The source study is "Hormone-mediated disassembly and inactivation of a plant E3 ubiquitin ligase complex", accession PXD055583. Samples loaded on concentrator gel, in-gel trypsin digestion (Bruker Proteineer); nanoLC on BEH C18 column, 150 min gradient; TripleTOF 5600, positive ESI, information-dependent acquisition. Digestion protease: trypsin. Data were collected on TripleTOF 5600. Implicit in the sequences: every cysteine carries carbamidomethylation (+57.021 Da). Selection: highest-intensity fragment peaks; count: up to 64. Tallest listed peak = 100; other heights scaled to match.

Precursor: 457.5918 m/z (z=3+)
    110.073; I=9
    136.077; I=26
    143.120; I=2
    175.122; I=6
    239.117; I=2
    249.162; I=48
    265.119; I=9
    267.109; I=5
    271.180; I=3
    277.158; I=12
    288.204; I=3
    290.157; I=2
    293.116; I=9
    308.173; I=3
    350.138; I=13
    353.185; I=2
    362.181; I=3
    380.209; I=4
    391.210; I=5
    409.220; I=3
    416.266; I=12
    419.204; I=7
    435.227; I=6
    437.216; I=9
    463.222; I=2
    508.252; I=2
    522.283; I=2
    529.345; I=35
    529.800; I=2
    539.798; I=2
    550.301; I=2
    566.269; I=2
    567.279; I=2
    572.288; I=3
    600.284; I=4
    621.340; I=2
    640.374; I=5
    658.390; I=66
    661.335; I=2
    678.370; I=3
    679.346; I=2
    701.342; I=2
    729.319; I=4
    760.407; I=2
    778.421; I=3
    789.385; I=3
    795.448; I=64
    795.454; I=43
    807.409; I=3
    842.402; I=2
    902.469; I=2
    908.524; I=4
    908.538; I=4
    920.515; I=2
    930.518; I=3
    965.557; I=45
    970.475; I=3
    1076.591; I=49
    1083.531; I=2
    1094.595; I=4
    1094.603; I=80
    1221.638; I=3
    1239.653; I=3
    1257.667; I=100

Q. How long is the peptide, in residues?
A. 11 residues.

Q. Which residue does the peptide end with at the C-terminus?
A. R, arginine.

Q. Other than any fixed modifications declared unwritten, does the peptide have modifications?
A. No reportable modification.

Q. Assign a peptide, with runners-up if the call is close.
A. LYEGIHELQIR [99%]

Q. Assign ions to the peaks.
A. 175.122: y1, 288.204: y2, 416.266: y3, 529.345: y4, 658.390: y5, 795.448: y6, 908.524: y7, 965.557: y8, 1094.595: y9, 1257.667: y10, 277.158: b2, 463.222: b4, 842.402: b7, 1083.531: b9, 271.180: y2-NH3, 640.374: y5-H2O, 778.421: y6-NH3, 1076.591: y9-H2O, 1239.653: y10-H2O, 249.162: a2, 435.227: a4, 239.117: int. HE-CO, 265.119: int. YE-CO, 267.109: int. HE, 293.116: int. YE, 308.173: int. GIH, 350.138: int. YEG, 437.216: int. EGIH, 508.252: int. HELQ, 110.073: imm H, 136.077: imm Y